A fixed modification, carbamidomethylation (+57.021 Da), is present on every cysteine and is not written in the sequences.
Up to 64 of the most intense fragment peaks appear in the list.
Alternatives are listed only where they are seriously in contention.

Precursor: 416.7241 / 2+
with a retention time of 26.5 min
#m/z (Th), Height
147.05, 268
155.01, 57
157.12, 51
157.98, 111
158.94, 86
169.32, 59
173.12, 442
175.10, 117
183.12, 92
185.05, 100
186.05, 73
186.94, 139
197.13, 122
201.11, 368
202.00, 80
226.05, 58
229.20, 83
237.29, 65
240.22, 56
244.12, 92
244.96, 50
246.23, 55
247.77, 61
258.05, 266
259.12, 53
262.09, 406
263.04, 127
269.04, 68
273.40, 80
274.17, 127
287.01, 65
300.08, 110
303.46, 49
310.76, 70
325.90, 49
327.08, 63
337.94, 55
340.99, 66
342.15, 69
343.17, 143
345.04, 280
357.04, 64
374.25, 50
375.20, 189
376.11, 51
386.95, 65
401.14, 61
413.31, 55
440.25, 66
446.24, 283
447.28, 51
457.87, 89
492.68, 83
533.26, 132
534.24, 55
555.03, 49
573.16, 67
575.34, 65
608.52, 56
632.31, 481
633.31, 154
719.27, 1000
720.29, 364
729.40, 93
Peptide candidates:
1. LSGEALDK: very strong
PTMs: none | Formula: C35H61N9O14 | Bond coverage: 7 of 7 | Taxon: Filifactor alocis | Stretches of unproven order: none
Assignments:
147.05: y(1)
173.12: a(2)
183.12: b(2)-H2O
201.11: b(2)
244.12: y(2)-H2O
258.05: b(3)
262.09: y(2)
375.20: y(3)
376.11: y(3) M+1
440.25: b(5)-H2O
446.24: y(4)
447.28: y(4) M+1
575.34: y(5)
632.31: y(6)
633.31: y(6) M+1
719.27: y(7)
720.29: y(7) M+1

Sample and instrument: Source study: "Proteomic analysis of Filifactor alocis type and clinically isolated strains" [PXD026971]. The material is from Filifactor alocis. Sample conditions: material: cells; medium: fastidious anaerobe agar; time: 3 days; extract: tryptic digest (PreOmics iST). Protease used: trypsin. The instrument was Orbitrap Fusion, and the fragmentation method was HCD. Fragments were measured at unit resolution, so match them within 0.5 m/z.